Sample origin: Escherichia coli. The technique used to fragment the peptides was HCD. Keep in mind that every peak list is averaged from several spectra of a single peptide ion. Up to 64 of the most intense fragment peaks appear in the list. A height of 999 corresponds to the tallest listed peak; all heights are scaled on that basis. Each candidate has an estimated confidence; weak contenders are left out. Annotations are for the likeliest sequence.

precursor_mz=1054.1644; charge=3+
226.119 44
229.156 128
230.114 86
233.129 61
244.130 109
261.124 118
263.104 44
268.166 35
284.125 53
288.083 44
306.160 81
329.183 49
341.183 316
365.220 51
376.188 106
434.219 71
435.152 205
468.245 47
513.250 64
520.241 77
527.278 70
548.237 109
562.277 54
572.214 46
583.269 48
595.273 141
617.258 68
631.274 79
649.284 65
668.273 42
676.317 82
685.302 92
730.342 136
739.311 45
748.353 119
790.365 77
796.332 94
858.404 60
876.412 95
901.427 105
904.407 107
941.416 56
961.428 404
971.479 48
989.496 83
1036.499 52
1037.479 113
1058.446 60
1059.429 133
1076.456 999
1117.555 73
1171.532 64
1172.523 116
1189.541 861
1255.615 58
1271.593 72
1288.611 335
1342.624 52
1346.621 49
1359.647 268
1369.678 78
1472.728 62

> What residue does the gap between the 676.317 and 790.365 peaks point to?
Difference 114.048, in line with asparagine (N) (residue mass 114.043).

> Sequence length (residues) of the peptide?
It has 29 residues.

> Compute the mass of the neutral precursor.
Evaluating 3 × (m/z − 1.00728) gives 3159.471 Da.

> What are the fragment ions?
306.160,y2 +MR
434.219,y3 +Q
562.277,y4 +Q
676.317,y5 +N
790.365,y6 +N
904.407,y7 +N
961.428,y8 +G
1076.456,y9 +N[Deamidated]
1189.541,y10 +I
595.273,y10²⁺
1288.611,y11 +V
1359.647,y12 +A
1472.728,y13 +L
263.104,b2 +FD
435.152,b4 +GD
548.237,b5 +I
649.284,b6 +T
748.353,b7 +V
876.412,b8 +Q
989.496,b9 +L
1117.555,b10 +Q
1346.621,b13 +GDG
1059.429,y9-NH3
1172.523,y10-NH3
1342.624,y12-NH3
631.274,b6-H2O
730.342,b7-H2O
858.404,b8-H2O
971.479,b9-H2O
1271.593,b12-H2O
520.241,a5
288.083,internal DGD
329.183,internal TVQ

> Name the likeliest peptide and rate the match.
FDGDITVQLQGDGPMNLAVIN[Deamidated]GNNNQQMR (very high)

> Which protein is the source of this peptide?
33 kDa chaperonin (hslO, P0A6Y5), residues 61 to 89.

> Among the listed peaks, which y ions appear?
y2, y3, y4, y5, y6, y7, y8, y9, y10, y11, y12 and y13.